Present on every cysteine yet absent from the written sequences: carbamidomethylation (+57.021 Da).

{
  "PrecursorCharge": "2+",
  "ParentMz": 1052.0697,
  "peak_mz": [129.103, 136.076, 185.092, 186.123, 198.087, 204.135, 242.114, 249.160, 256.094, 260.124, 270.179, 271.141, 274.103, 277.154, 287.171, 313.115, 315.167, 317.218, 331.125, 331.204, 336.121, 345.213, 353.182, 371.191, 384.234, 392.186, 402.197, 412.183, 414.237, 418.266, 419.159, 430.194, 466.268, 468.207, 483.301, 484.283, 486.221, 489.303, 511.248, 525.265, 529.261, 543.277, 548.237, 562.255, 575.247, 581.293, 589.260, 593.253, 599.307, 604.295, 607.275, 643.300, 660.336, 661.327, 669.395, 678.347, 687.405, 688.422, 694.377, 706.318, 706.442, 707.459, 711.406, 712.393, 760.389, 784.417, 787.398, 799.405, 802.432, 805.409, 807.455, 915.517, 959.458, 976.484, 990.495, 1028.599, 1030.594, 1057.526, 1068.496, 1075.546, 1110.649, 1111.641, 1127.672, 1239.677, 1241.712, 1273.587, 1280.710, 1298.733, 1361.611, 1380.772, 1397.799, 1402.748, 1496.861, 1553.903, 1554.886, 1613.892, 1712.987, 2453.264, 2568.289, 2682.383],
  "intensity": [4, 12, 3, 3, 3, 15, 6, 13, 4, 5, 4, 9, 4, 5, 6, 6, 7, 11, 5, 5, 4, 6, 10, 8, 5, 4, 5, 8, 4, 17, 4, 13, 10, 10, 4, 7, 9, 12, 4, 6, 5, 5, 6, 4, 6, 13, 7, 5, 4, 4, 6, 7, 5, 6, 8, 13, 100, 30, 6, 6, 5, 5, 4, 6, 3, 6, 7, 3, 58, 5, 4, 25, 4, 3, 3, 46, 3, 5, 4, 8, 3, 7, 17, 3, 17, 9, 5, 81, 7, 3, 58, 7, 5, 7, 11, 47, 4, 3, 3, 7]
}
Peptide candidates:
* LYDGTGVVGNVLIDPTATIGK	99%
PTMs: none
Elemental formula: C94H155N23O31
Calculated monoisotopic mass: 2102.1259 Da
Precursor error: -0.5 ppm
Intensity explained: 60%
Bond coverage: 16 of 20
Protein match: mannose-1-phosphate guanylyltransferase (SFRICE_012171, A0A2H1VWN8)
Species: Spodoptera frugiperda
Fragment assignments:
687.405 → y7+
1298.733 → y13+
802.432 → y8+
1397.799 → y14+
1028.599 → y10+
915.517 → y9+
1241.712 → y12+
1127.672 → y11+
418.266 → y4+
204.135 → y2+
249.160 → a2+
136.076 → Y immonium
489.303 → y5+
317.218 → y3+
271.141 → VGN internal
371.191 → PTAT internal
1075.546 → b11+
669.395 → y7-H2O+
589.260 → b6-H2O+
1553.903 → y16+
315.167 → GTGV internal
787.398 → b8-H2O+
784.417 → y8-H2O+
607.275 → b6+
277.154 → b2+
331.125 → DGTG internal
805.409 → b8+
1057.526 → b11-H2O+
1280.710 → y13-H2O+
1496.861 → y15+
392.186 → b3+
274.103 → DGT internal
336.121 → YDG internal
959.458 → b10-NH3+
129.103 → y1-H2O+
256.094 → DGT-H2O internal
1110.649 → y11-NH3+
976.484 → b10+
1380.772 → y14-NH3+
186.123 → y2-H2O+

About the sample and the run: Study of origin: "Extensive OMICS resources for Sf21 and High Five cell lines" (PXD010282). The study covers Spodoptera frugiperda and Trichoplusia ni. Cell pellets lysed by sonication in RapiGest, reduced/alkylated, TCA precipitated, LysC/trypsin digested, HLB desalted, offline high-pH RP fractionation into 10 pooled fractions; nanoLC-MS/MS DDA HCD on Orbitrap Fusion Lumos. Sample details: strain: High Five; material: cells; extract: tryptic peptides, high pH reversed-phase prefractionated; method: MaxQuant Andromeda peak list, HCD FTMS. Digestion enzyme: trypsin. Fragment m/z values are singly charged equivalents where a charge could be assigned, and as recorded otherwise.